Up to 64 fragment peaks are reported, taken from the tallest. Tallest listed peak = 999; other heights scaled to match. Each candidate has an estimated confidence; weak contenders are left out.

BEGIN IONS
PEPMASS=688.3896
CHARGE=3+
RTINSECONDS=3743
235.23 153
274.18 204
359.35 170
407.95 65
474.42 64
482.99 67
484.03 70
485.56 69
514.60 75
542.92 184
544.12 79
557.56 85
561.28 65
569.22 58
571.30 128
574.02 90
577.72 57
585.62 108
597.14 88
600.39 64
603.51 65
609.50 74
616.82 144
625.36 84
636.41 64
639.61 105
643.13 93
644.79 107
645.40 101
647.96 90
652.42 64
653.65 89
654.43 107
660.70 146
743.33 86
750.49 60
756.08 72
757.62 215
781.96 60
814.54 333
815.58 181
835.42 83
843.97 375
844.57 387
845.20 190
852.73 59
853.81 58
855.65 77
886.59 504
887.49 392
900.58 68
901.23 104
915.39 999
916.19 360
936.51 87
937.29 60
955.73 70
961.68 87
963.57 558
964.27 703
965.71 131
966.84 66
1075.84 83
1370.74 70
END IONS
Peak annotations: 359.35 = y3 +LAR, 474.42 = y4 +D, 561.28 = y5 +S, 757.62 = y7 +PV, 814.54 = y8 +G, 407.95 = y8^2, 961.68 = y9 +F, 886.59 = y16^2, 915.39 = y17^2 +G, 963.57 = y18^2 +P, 643.13 = y18^3, 235.23 = b2 +HP, 625.36 = b11^2, 274.18 = b3-H2O, 542.92 = b10-H2O^2, 843.97 = b16-H2O^2, 900.58 = b17-H2O^2, 815.58 = y8 13C
Proposed peptides:
- HPGFVRPVVLFGPVSDLAR, 99%
Elemental formula: C97H151N27O23
Calculated mass: 2062.1476 Da
Backbone bonds with an ion: 9 of 18
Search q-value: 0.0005
Neutral mass: 2062.147 Da
Residues whose order the peaks leave open: F4-L10, P13-V14, L17-R19

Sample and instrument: Organism: Drosophila melanogaster. The sample: strain: S2; material: cells, immunoprecipitated gel band. Protease for the digest: trypsin. Acquisition details: instrument LTQ Orbitrap Elite, fragmentation CID. The fragment scans are low resolution (about ±0.5 m/z).